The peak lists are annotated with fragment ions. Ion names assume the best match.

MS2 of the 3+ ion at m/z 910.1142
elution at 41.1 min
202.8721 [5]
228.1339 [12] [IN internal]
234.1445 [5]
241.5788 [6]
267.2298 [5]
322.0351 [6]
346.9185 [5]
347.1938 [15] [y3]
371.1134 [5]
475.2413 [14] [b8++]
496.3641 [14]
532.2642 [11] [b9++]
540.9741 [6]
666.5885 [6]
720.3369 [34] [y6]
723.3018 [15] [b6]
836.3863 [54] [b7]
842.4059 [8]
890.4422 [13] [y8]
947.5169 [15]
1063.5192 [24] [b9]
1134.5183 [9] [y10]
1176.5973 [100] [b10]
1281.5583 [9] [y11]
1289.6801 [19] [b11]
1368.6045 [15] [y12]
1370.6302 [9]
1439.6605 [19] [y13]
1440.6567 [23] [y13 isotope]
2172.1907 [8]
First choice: HQAEEQIINLIASFDEGLNQMAEK - firm, 99%
Modified residues: none
Calculated mass: 2727.3174 Da
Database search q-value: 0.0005
Protein match: Uncharacterized protein (A0A6F8EWI3)
Species: Helicobacter pylori
Measured neutral mass: 2727.321 Da
Stretches of unproven order: H1-Q6, D15-E16, G17-L18, N19-M21, A22-K24

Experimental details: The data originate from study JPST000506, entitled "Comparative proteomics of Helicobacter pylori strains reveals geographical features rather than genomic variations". The sample: organism: Helicobacter pylori. Protease for the digest: trypsin.